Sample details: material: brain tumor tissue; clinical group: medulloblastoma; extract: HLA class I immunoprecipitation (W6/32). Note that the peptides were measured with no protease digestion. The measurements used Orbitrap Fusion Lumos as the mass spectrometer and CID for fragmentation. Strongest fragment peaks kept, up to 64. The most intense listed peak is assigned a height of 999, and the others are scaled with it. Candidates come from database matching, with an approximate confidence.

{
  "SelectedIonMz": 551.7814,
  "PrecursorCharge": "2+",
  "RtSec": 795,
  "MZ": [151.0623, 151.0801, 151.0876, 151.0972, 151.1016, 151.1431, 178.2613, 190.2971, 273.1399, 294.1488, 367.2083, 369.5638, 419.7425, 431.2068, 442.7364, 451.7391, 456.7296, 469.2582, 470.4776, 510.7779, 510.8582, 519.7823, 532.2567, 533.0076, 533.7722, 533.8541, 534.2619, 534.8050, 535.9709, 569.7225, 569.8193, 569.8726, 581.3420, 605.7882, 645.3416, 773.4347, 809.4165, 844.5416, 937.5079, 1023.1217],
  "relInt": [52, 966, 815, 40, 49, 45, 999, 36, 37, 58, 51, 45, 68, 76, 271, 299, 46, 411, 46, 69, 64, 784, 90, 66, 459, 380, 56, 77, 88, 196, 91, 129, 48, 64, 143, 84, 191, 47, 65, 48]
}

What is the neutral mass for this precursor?
It is 1101.548 Da, since (m/z − 1.00728) × 2 gives that value.

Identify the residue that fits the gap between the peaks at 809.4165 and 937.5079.
Spacing 128.0914 -> lysine (K), residue mass 128.0950.

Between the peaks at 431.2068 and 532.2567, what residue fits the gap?
For a gap of 101.0499, the match is threonine (T), with residue mass 101.0477.

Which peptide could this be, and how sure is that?
AEEKLTHKM[+15.9949]
Estimated confidence: confident

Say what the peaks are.
y2 at 294.1488, y3-CH4SO at 367.2083, y7-CH4SO++ at 419.7425, y3 at 431.2068, y7-H2O++ at 442.7364, y7++ at 451.7391, b8++ at 469.2582, p-CH4SO++ at 519.7823, y4 at 532.2567, y5-CH4SO at 581.3420, y5 at 645.3416, y6 at 773.4347, b7 at 809.4165, b8 at 937.5079

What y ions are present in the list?
y2, y3, y4, y5, y6 and y7.

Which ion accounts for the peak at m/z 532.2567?
Peak at m/z 532.2567, assigned y4: the last 4 residues (THKM), charge 1+.

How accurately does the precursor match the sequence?
The m/z should be 551.7817 in theory, so the error is -0.5 ppm.

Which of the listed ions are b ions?
b7 and b8.